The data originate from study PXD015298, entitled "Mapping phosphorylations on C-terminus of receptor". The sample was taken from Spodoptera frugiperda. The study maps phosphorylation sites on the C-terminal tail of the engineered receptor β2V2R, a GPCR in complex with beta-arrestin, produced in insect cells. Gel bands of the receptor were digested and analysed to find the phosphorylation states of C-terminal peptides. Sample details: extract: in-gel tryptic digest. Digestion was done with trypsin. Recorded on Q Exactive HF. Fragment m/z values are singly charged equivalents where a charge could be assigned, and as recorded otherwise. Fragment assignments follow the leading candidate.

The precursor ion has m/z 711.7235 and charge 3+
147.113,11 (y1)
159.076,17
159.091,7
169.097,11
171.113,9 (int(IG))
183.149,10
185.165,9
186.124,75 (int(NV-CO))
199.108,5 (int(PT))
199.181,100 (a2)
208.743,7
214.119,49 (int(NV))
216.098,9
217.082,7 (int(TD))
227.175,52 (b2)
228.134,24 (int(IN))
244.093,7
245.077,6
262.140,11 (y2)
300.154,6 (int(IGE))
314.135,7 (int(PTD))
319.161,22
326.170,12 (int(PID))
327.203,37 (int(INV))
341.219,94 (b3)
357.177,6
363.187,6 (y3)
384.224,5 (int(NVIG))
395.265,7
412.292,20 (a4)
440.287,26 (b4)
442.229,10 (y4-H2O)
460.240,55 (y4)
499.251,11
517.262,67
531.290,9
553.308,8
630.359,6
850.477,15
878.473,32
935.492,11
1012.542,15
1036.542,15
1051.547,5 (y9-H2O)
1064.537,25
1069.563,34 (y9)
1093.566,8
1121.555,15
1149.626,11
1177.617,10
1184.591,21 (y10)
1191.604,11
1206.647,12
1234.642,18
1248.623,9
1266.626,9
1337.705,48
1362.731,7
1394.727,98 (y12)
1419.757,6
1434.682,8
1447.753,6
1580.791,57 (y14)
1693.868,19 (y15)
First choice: IINVIGEPIDE(cam)RGPIPTDK, probability 35%; else IINVIGEPID(cam)ERGPIPTDK, probability 20%; else IINVIGEPIDERGPIPTD(cam)K, probability 15%
The doubt is over which residue is modified.
Precursor neutral mass: 2132.149 Da